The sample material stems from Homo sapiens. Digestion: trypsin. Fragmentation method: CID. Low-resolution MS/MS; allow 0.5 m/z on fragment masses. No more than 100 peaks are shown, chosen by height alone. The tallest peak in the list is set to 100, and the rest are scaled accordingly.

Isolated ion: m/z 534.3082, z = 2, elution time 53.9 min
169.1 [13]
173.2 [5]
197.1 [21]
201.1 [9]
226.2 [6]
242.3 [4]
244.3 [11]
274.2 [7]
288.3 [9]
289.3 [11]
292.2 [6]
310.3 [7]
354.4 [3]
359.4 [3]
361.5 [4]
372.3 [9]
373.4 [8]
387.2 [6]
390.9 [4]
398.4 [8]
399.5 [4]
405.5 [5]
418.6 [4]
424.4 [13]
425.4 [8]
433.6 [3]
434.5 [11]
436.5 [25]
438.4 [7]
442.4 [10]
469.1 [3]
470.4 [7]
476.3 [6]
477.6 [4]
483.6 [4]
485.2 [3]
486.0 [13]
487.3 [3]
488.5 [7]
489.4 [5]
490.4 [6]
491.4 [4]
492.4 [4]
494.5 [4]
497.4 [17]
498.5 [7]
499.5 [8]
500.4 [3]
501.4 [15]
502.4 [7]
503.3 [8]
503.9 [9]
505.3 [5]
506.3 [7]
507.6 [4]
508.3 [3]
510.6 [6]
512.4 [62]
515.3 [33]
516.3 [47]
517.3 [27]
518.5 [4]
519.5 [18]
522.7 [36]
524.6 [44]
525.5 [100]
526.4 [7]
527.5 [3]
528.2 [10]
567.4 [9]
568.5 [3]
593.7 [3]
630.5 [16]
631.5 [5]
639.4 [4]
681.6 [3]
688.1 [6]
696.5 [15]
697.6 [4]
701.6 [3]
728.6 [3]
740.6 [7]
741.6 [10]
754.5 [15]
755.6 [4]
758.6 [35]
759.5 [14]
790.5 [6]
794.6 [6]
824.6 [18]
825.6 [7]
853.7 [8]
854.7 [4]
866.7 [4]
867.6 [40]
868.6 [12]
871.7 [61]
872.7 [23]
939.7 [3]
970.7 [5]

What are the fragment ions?
169.1 a2, 197.1 b2, 244.3 y2, 292.2 b3-H2O, 310.3 b3, 372.3 y3, 436.5 y7++, 438.4 b4, 486.0 y8++, 501.4 y4, 502.4 y4 isotope, 525.5 precursor-H2O++, 567.4 b5, 568.5 b5 isotope, 630.5 y5, 631.5 y5 isotope, 696.5 b6, 697.6 b6 isotope, 758.6 y6, 759.5 y6 isotope, 824.6 b7, 825.6 b7 isotope, 853.7 y7-H2O, 871.7 y7, 872.7 y7 isotope, 970.7 y8

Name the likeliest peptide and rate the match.
1. PVIQEEKPK | confident

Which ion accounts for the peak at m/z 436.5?
Ion: y7++. m/z: 436.5. Corresponds to the last 7 residues (IQEEKPK), charge 2+.